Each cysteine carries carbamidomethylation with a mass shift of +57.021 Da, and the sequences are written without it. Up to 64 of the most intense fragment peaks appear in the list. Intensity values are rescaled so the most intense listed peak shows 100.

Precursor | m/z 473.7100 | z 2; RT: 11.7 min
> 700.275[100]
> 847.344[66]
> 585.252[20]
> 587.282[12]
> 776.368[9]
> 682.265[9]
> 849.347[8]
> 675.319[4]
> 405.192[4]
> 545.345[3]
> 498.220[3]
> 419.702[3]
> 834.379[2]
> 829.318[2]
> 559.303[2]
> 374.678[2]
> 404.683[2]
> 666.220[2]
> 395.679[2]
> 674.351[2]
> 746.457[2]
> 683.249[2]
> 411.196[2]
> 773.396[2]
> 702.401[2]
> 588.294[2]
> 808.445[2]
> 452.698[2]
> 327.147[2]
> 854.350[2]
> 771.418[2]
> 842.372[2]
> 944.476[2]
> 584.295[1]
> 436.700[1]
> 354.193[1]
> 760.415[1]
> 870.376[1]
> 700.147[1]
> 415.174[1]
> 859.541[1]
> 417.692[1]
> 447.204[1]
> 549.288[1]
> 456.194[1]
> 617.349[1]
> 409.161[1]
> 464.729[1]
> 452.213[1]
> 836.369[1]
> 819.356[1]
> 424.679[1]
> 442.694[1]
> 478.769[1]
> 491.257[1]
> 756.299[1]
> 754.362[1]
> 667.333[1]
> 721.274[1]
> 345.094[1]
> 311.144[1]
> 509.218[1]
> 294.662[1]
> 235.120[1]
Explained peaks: y(3) 498.220, y(4) 585.252, y(5) 700.275, y(6) 847.344, y(5)-H2O 682.265, y(5)-NH3 683.249, y(6)-H2O 829.318, y(6)-H2O++ 415.174
Ranked matches: {"VFDSCYR": "99%"}
Backbone bonds with an ion: 4 of 6; Order not fixed by the main ion series: C5-R7

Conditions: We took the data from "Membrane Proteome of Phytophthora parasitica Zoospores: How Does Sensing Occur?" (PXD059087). Sampled organism(s): Phytophthora nicotianae. Conditions of this sample: material: zoospore flagella membrane fraction; time: zoospore stage; medium: V8 liquid medium, then 2% water agar for 7 days, zoospores released in water; extract: membrane-enriched (Mem-PER), SDS-PAGE gel band in-gel tryptic digest. Proteins were cut into peptides with trypsin. Instrument for these spectra: timsTOF Pro.